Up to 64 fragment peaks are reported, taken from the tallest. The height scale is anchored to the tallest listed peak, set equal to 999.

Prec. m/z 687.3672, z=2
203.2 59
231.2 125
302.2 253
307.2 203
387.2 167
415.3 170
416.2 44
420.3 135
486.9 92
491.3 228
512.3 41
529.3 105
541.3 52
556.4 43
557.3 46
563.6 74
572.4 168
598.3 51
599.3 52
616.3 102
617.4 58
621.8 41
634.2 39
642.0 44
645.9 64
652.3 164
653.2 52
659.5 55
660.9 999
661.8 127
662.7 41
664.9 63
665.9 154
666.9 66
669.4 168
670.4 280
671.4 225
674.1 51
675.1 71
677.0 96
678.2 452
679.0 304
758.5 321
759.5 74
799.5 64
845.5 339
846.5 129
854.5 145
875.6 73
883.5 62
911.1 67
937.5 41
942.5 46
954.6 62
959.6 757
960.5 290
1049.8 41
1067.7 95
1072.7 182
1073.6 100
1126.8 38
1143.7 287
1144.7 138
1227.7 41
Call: MVAINSAPVALC[Carbamidomethyl]K
Reliability: 99%
Competing matches: none
Modified residues: carbamidomethylation on C12 | Molecular formula: C59H104N16O17S2 | Intensity explained: 64% | Cleavages seen: 10 of 12 | Order taken from the database: A7-V9
Labelled peaks:
a2: 203.2
b2: 231.2
b3: 302.2
y2: 307.2
a4: 387.2
b4: 415.3
b4 M+1: 416.2
y3: 420.3
y4: 491.3
b5-NH3: 512.3
b5: 529.3
y11++ or y5-H2O: 572.4
b6-H2O: 598.3
b6-NH3: 599.3
b6: 616.3
y12++: 621.8
a7: 659.5
b7-H2O: 669.4
y6-NH3 or b7-NH3: 670.4
parent-H2O++: 678.2
y7: 758.5
y7 M+1: 759.5
y8: 845.5
y8 M+1: 846.5
b9: 883.5
b10-NH3: 937.5
y9-NH3: 942.5
b10: 954.6
y9: 959.6
y9 M+1: 960.5
b11: 1067.7
y10: 1072.7
y10 M+1: 1073.6
y11: 1143.7
y11 M+1: 1144.7
b12: 1227.7

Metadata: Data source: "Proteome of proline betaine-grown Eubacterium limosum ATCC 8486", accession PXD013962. The sample was sourced from Eubacterium limosum. The sample: strain: ATCC 8486; material: cells; medium: defined medium with 50 mM proline betaine; treatment: growth substrate proline betaine. Cleavage enzyme: trypsin. The spectra were recorded on Orbitrap Fusion. Fragment masses are of low resolution, good to about 0.5 m/z.